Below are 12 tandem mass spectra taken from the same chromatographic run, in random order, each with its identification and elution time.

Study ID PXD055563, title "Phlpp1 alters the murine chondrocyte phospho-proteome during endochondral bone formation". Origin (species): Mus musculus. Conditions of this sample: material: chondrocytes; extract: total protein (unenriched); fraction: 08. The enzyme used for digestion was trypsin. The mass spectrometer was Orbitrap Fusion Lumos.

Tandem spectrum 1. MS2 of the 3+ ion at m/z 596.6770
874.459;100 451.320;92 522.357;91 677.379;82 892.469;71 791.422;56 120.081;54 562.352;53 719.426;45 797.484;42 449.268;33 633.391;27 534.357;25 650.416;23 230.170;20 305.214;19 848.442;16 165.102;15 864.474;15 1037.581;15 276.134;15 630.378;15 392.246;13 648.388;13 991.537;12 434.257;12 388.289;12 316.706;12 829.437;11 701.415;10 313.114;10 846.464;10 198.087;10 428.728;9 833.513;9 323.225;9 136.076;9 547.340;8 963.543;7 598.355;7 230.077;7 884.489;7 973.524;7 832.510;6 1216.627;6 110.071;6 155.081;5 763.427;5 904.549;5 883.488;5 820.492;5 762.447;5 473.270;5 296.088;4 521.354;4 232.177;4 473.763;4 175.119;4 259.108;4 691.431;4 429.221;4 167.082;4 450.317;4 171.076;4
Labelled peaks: 874.459 -> b6-H2O, 451.320 -> y1, 522.357 -> y2, 677.379 -> b4, 892.469 -> b6, 791.422 -> b5, 120.081 -> imm. F, 562.352 -> b3, 797.484 -> y4, 449.268 -> b2, 633.391 -> y3-NH3, 534.357 -> a3, 650.416 -> y3, 305.214 -> whole tag, 864.474 -> a6, 276.134 -> internal FQ, 392.246 -> b1, 991.537 -> b7, 963.543 -> a7, 230.077 -> internal DN, 973.524 -> b7-H2O, 763.427 -> a5
Interpretation: (+304.21)-SGIDNTVFQAK(+304.21) (prob. 0.99)
RT: 77.4 min

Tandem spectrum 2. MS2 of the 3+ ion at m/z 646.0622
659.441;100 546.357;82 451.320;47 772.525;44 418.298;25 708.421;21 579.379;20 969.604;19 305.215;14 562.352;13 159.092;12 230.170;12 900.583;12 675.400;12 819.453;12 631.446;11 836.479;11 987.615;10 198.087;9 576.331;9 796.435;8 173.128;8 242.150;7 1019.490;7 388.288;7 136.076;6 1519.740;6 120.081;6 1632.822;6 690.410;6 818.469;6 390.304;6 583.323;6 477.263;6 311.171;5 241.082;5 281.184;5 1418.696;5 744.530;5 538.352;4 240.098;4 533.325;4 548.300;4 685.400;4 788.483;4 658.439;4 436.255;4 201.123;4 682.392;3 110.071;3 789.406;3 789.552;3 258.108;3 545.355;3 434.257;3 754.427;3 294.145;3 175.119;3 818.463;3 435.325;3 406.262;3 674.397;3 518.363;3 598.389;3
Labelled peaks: 659.441 -> b3, 546.357 -> b2, 451.320 -> y1, 772.525 -> b4, 418.298 -> b1, 708.421 -> y3, 579.379 -> y2, 969.604 -> b6-H2O, 305.215 -> whole tag, 562.352 -> y2-NH3, 900.583 -> b5, 819.453 -> y4-NH3, 631.446 -> a3, 836.479 -> y4, 987.615 -> b6, 173.128 -> internal SL-CO, 242.150 -> internal QL, 690.410 -> y3-H2O, 818.469 -> y4-H2O, 390.304 -> a1, 744.530 -> a4, 240.098 -> internal QE-H2O, 201.123 -> internal SL, 258.108 -> internal QE, 518.363 -> a2
Interpretation: (+304.21)-LQLLQSLQEQK(+304.21) (prob. 0.99)
RT: 106.2 min

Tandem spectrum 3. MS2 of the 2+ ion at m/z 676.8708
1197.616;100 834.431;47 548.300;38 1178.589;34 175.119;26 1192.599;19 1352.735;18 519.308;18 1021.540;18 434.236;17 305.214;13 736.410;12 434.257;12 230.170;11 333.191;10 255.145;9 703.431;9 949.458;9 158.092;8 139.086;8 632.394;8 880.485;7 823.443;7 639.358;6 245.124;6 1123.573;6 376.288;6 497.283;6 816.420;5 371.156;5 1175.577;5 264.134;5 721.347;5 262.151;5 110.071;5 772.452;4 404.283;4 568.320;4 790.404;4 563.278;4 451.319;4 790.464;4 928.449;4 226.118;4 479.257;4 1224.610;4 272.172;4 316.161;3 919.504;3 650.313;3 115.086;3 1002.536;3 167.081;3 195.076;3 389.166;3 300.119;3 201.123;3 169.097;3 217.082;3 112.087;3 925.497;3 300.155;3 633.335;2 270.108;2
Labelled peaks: 834.431 -> y8, 175.119 -> y1, 1352.735 -> prec, 519.308 -> b2, 434.236 -> y4, 305.214 -> whole tag, 333.191 -> y3, 703.431 -> b4, 949.458 -> y9, 158.092 -> y1-NH3, 632.394 -> b3, 245.124 -> y2-NH3, 376.288 -> a1, 816.420 -> y8-H2O, 721.347 -> y7, 262.151 -> y2, 772.452 -> b5-H2O, 404.283 -> b1, 563.278 -> y5, 790.464 -> b5, 316.161 -> y3-NH3, 919.504 -> b6, 650.313 -> y6, 1002.536 -> b7-H2O, 389.166 -> internal ASET, 112.087 -> imm. R-NH3, 300.155 -> internal DLA
Interpretation: (+304.21)-VDLASETASR (prob. 0.99)
RT: 53.7 min

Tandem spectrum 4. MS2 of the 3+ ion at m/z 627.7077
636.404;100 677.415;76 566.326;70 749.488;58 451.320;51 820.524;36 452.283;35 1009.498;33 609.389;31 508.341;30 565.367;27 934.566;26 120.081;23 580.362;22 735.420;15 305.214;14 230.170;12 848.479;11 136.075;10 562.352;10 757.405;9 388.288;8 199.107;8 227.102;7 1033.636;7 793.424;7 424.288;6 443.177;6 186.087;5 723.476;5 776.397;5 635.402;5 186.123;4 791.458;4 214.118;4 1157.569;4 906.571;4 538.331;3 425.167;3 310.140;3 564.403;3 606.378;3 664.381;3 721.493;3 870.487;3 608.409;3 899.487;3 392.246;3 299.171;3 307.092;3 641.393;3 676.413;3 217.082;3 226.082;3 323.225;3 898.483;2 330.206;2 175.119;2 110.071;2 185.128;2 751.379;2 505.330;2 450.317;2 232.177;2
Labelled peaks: 636.404 -> b3, 677.415 -> y3, 749.488 -> b4, 451.320 -> y1, 820.524 -> b5, 452.283 -> b1, 565.367 -> b2, 934.566 -> b6, 120.081 -> imm. F, 580.362 -> y2, 305.214 -> whole tag, 848.479 -> y5, 562.352 -> y2-H2O, 199.107 -> internal PE-CO, 227.102 -> internal PE, 1033.636 -> b7, 424.288 -> a1, 186.087 -> internal AN, 186.123 -> internal NV-CO, 791.458 -> y4, 214.118 -> internal NV, 906.571 -> a6, 721.493 -> a4, 608.409 -> a3, 299.171 -> internal LAN, 330.206 -> y3-H2O 2+, 185.128 -> internal IA
Interpretation: (+304.21)-FIALANVGNPEK(+304.21) (prob. 0.99)
RT: 99.5 min

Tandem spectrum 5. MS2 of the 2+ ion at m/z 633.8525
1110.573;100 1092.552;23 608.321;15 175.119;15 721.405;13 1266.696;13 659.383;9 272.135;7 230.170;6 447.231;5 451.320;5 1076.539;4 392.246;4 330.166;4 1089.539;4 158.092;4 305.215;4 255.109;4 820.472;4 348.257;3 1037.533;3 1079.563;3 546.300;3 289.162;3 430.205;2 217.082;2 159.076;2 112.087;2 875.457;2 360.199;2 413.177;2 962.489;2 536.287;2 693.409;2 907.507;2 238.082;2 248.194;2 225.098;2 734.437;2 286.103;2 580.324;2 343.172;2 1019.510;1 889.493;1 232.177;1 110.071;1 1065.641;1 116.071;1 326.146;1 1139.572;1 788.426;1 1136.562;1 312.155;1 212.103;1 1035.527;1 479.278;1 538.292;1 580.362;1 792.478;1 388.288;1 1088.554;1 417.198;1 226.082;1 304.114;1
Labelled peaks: 608.321 -> b3, 175.119 -> y1, 721.405 -> b4, 1266.696 -> prec, 659.383 -> y6, 272.135 -> y2-NH3, 447.231 -> y4, 392.246 -> b1, 330.166 -> internal SEL, 158.092 -> y1-NH3, 305.215 -> whole tag, 820.472 -> b5, 546.300 -> y5, 289.162 -> y2, 430.205 -> y4-NH3, 112.087 -> imm. R-NH3, 875.457 -> y8, 360.199 -> y3, 693.409 -> a4, 907.507 -> b6, 580.324 -> a3, 343.172 -> y3-NH3, 889.493 -> b6-H2O, 788.426 -> y7, 312.155 -> internal SEL-H2O, 479.278 -> b2, 792.478 -> a5
Interpretation: (+304.21)-SSELVSANR (prob. 0.99)
RT: 41.6 min

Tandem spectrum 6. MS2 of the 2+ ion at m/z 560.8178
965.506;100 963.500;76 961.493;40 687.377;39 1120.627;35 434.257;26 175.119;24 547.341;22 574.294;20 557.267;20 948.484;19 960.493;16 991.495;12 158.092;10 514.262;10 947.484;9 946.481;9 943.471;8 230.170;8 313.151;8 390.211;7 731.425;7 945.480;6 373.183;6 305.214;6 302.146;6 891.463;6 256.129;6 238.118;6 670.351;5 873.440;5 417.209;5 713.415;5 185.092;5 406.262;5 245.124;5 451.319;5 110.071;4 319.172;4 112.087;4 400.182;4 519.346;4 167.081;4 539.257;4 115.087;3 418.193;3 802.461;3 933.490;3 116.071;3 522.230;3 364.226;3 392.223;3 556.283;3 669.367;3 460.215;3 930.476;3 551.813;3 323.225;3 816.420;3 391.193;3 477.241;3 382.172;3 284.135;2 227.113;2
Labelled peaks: 687.377 -> y7, 1120.627 -> prec, 434.257 -> b1, 175.119 -> y1, 547.341 -> b2, 574.294 -> y6, 557.267 -> y6-NH3, 158.092 -> y1-NH3, 313.151 -> internal PSAG, 390.211 -> y4, 731.425 -> b4, 373.183 -> y4-NH3, 305.214 -> whole tag, 302.146 -> y3-NH3, 256.129 -> internal PSA, 238.118 -> internal PSA-H2O, 670.351 -> y7-NH3, 713.415 -> b4-H2O, 406.262 -> a1, 245.124 -> y2-NH3, 319.172 -> y3, 112.087 -> imm. R-NH3, 400.182 -> internal PSAGS, 519.346 -> a2, 802.461 -> b5, 556.283 -> y6-H2O, 669.367 -> y7-H2O, 460.215 -> y5-NH3, 551.813 -> prec-H2O 2+, 477.241 -> y5
Interpretation: (+304.21)-ELPSAGSR (prob. 0.99)
RT: 41.9 min

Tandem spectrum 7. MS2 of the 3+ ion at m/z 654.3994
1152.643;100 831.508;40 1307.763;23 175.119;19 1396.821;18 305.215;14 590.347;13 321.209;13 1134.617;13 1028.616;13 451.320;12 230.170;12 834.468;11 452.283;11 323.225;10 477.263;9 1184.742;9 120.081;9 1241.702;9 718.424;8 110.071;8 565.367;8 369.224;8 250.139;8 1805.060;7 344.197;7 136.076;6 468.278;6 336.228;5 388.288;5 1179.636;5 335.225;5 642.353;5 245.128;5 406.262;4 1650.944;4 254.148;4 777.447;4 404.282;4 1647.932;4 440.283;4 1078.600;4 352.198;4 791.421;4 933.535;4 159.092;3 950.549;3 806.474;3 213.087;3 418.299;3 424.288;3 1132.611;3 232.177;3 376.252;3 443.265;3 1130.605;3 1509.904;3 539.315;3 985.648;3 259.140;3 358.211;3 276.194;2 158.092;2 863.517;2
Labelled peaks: 175.119 -> y1, 1396.821 -> y10, 305.215 -> whole tag, 452.283 -> b1, 1184.742 -> y8, 120.081 -> imm. F, 565.367 -> b2, 369.224 -> y3, 777.447 -> b4, 352.198 -> y3-NH3, 424.288 -> a1, 1509.904 -> y11, 985.648 -> y6, 158.092 -> y1-NH3
Interpretation: (+304.21)-FLPDAQALK(+304.21)PPR (prob. 0.99)
Likely co-fragmented peptide: (+304.21)-GDLPFVVTR/2 at m/z 654.39, with 477.263 -> b2, 590.347 -> b3, 718.424 -> y6, 831.508 -> y7, 834.468 -> b5, 933.535 -> b6
RT: 88.1 min

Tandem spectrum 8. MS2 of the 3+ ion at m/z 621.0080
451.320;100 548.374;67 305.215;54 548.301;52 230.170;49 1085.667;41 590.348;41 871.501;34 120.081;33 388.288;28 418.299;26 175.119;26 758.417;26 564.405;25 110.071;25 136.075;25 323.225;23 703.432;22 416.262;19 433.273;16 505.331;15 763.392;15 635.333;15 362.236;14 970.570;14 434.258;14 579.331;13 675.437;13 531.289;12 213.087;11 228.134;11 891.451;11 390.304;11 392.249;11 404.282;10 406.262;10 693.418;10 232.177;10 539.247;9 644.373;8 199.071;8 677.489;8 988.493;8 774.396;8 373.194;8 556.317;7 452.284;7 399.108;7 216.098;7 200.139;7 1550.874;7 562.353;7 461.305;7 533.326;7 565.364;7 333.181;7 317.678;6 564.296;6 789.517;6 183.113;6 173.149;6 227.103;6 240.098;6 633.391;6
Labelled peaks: 305.215 -> whole tag, 548.301 -> b3, 871.501 -> y7, 175.119 -> y1, 758.417 -> y6, 416.262 -> y3, 433.273 -> b2, 763.392 -> b5, 635.333 -> b4, 362.236 -> b1, 970.570 -> y8, 531.289 -> y4, 891.451 -> b6, 644.373 -> y5
Interpretation: (+304.21)-GADSQQVINIDQLR (prob. 0.99)
RT: 79.4 min

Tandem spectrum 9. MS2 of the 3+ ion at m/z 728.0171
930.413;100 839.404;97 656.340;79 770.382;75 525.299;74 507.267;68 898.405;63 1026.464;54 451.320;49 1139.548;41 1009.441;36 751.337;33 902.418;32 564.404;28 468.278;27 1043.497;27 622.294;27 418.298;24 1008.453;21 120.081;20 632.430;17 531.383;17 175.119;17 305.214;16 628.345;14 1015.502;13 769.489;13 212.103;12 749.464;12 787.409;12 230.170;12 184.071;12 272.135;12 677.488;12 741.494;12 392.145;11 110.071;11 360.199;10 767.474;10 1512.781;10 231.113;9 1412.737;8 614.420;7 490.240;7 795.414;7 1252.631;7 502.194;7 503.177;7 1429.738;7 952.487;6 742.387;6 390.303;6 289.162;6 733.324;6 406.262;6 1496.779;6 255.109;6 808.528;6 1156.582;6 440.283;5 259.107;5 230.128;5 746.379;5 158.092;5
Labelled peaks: 930.413 -> b5, 656.340 -> b3, 770.382 -> b4, 525.299 -> b2, 507.267 -> y4, 898.405 -> y7, 1026.464 -> y8, 1139.548 -> y9, 1009.441 -> y8-NH3, 751.337 -> y6, 902.418 -> a5, 468.278 -> b1, 1043.497 -> b6, 622.294 -> y5, 1008.453 -> y8-H2O, 120.081 -> imm. F, 175.119 -> y1, 305.214 -> whole tag, 628.345 -> a3, 1015.502 -> a6, 272.135 -> y2-NH3, 392.145 -> internal FED, 360.199 -> y3, 490.240 -> y4-NH3, 1252.631 -> y10, 742.387 -> a4, 289.162 -> y2, 733.324 -> y6-H2O, 1156.582 -> b7, 440.283 -> a1, 158.092 -> y1-NH3
Interpretation: (+304.21)-YGMNC(+57.02)LIQFEDFANR (prob. 0.99)
RT: 110.1 min

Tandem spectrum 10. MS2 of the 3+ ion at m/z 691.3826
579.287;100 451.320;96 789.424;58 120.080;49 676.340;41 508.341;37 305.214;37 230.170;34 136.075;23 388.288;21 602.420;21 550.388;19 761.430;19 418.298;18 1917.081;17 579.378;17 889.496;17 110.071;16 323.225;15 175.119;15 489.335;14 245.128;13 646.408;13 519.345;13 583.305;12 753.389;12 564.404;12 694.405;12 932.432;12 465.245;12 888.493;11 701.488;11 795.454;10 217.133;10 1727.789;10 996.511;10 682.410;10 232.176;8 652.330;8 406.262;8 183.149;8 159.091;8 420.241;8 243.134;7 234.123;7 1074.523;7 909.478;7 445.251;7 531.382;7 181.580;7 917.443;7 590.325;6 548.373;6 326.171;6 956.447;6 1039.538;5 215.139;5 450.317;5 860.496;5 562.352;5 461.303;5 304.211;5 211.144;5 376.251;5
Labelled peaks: 579.287 -> b2, 451.320 -> y1, 789.424 -> b4, 120.080 -> imm. F, 676.340 -> b3, 508.341 -> y2, 305.214 -> whole tag, 761.430 -> a4, 579.378 -> y3, 694.405 -> y4, 465.245 -> b1, 888.493 -> b5, 795.454 -> y5, 183.149 -> internal PL-CO, 243.134 -> internal LE, 215.139 -> internal LE-CO, 860.496 -> a5, 562.352 -> y3-NH3, 211.144 -> internal PL
Interpretation: (+304.21)-C(+57.02)NPLVLEFTDAGK(+304.21) (prob. 0.99)
RT: 105.4 min

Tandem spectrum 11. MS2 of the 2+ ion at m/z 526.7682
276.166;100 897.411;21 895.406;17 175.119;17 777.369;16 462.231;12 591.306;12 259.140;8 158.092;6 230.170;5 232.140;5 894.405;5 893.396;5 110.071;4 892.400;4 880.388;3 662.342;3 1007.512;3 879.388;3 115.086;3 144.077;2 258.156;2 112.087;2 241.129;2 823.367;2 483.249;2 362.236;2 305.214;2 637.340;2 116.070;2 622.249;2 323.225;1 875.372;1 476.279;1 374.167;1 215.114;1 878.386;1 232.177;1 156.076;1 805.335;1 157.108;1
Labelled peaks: 276.166 -> y2, 175.119 -> y1, 777.369 -> b6, 462.231 -> y4, 591.306 -> b4, 259.140 -> y2-NH3, 158.092 -> y1-NH3, 662.342 -> b5, 258.156 -> y2-H2O, 112.087 -> imm. R-NH3, 362.236 -> b1, 305.214 -> whole tag, 476.279 -> b3, 374.167 -> y3-NH3, 157.108 -> y1-H2O
Interpretation: (+304.21)-GGGDADTR (prob. 0.99)
RT: 15.3 min

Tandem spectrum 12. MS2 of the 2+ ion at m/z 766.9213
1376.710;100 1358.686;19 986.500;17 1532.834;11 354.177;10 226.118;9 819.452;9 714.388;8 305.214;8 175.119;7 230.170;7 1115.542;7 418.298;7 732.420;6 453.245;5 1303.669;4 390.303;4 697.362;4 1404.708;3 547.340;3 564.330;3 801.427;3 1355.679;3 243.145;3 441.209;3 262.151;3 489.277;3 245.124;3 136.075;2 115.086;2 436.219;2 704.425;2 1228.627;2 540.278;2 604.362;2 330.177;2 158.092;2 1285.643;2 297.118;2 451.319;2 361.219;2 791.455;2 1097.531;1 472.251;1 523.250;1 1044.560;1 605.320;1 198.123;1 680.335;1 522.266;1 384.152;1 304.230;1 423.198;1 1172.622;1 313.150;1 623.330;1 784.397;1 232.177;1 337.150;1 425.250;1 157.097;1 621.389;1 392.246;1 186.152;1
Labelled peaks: 986.500 -> y9, 1532.834 -> prec, 354.177 -> internal PQQ, 819.452 -> b5, 714.388 -> y6, 305.214 -> whole tag, 175.119 -> y1, 1115.542 -> y10, 418.298 -> b1, 732.420 -> b4, 453.245 -> internal PQQV, 390.303 -> a1, 697.362 -> y6-NH3, 547.340 -> b2, 801.427 -> y7, 441.209 -> internal QSPQ, 262.151 -> y2, 489.277 -> y4, 245.124 -> y2-NH3, 704.425 -> a4, 540.278 -> internal PQQVS, 604.362 -> b3, 158.092 -> y1-NH3, 361.219 -> y3, 791.455 -> a5, 1097.531 -> y10-H2O, 472.251 -> y4-NH3, 1044.560 -> b7, 1172.622 -> b8, 313.150 -> internal QSP, 784.397 -> y7-NH3
Interpretation: (+304.21)-LEGQSPQQVSR (prob. 0.99)
RT: 42.4 min